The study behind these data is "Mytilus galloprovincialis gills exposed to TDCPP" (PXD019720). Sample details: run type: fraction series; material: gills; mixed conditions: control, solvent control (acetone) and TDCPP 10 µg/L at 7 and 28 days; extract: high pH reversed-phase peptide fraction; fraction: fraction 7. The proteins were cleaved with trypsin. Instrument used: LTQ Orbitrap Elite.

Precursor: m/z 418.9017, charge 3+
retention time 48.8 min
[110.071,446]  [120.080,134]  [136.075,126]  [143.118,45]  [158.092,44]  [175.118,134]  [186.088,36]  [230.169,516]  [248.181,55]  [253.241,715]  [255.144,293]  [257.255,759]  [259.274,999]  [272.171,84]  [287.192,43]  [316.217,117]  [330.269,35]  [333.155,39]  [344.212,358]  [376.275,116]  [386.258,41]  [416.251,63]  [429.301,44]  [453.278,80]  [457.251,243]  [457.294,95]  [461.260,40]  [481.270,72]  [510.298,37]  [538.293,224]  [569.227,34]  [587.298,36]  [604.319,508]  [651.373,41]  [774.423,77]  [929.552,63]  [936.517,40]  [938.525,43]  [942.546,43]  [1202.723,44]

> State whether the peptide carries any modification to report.
Yes (a TMT 6/10/11-plex tag on the N-terminus).

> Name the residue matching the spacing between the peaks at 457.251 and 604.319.
The spacing of 147.068 matches phenylalanine (F), whose residue mass is 147.068.

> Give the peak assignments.
imm. H 110.071, imm. F 120.080, y1-NH3 158.092, y1 175.118, internal GQ 186.088, whole tag 230.169, y2-NH3 255.144, y2 272.171, b1 287.192, a2 316.217, internal FGQ 333.155, b2 344.212, a3 453.278, y4 457.251, b3 481.270, a4 510.298, b4 538.293, y5-NH3 587.298, y5 604.319, b5 651.373, y7 774.423

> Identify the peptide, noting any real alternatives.
[TMT6plex]-GGHGIFGQPR (99%)

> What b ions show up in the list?
b1, b2, b3, b4 and b5.

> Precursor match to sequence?
The calculated m/z is 418.9017, so the error is +0.1 ppm.

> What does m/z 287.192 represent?
Peak m/z 287.192 -> b1: the first residue (G), charge 1+.

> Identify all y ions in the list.
y1, y2, y4, y5 and y7.